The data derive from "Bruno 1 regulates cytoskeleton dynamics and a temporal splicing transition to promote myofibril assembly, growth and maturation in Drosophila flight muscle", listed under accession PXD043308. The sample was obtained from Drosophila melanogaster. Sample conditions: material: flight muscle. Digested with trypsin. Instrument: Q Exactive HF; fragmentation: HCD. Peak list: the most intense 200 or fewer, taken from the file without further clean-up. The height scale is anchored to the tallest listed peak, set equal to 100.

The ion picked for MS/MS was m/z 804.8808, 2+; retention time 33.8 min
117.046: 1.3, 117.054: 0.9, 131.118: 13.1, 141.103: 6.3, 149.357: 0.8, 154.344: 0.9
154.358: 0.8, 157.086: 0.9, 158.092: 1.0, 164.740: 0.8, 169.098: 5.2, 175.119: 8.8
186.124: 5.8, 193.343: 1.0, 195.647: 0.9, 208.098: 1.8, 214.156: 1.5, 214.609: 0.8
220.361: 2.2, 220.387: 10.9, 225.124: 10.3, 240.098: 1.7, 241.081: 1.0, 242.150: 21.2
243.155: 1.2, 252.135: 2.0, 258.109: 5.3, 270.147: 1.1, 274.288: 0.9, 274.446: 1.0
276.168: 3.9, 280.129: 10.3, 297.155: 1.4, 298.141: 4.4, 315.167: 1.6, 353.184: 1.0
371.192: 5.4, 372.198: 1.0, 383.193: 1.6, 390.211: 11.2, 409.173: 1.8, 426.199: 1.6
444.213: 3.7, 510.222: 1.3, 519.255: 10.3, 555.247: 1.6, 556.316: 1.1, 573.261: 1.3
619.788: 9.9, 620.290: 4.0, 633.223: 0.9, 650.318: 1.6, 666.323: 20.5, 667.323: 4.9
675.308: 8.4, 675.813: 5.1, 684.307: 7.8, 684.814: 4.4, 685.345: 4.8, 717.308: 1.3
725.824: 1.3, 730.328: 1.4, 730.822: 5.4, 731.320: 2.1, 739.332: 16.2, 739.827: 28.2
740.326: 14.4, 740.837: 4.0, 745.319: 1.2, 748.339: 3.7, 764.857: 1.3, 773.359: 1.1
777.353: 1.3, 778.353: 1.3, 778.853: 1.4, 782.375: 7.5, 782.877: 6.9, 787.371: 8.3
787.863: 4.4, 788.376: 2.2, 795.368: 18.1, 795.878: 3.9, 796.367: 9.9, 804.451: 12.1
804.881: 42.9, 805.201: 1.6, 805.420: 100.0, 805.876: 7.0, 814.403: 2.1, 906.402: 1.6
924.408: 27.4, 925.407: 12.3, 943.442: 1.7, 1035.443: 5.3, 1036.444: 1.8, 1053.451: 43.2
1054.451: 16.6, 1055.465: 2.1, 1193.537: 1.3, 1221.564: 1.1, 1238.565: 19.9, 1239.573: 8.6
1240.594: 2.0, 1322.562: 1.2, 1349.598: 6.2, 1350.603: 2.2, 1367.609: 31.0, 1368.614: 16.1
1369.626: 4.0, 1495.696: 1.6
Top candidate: IQEK(cam)EEEFENTR (0.90)
Formula: C67H105N19O27; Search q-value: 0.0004; Neutral mass: 1607.747 Da; Order not shown by the fragments: none
Annotation:
1053.451 → y8
804.881 → p++
1367.609 → y10
739.827 → y11-NH3++
924.408 → y7
242.150 → b2
666.323 → y5
1238.565 → y9
795.368 → y6
1054.451 → y8 M+1
739.332 → y11-H2O++
1368.614 → y10 M+1
740.326 → y11-NH3++ M+1
925.407 → y7 M+1
390.211 → y3
519.255 → y4
225.124 → b2-NH3
619.788 → y9++
796.367 → y6 M+1
175.119 → y1
1239.573 → y9 M+1
675.308 → y10-H2O++
684.307 → y10++
1349.598 → y10-H2O
371.192 → b3
258.109 → internal QE
1035.443 → y8-H2O
675.813 → y10-H2O++ M+1
667.323 → y5 M+1
685.345 → b5
684.814 → y10++ M+1
620.290 → y9++ M+1
1369.626 → y10 M+2
276.168 → y2
748.339 → y11++
444.213 → internal EK(cam)E
1350.603 → y10-H2O M+1
814.403 → b6
1036.444 → y8-H2O M+1
943.442 → b7
240.098 → internal QE-H2O
315.167 → internal EK(cam)
906.402 → y7-H2O
426.199 → internal EK(cam)E-H2O
214.156 → a2
297.155 → internal EK(cam)-H2O
777.353 → y6-H2O
778.353 → y6-H2O M+1
243.155 → b2 M+1
556.316 → b4
372.198 → y3-H2O
158.092 → y1-NH3
353.184 → b3-H2O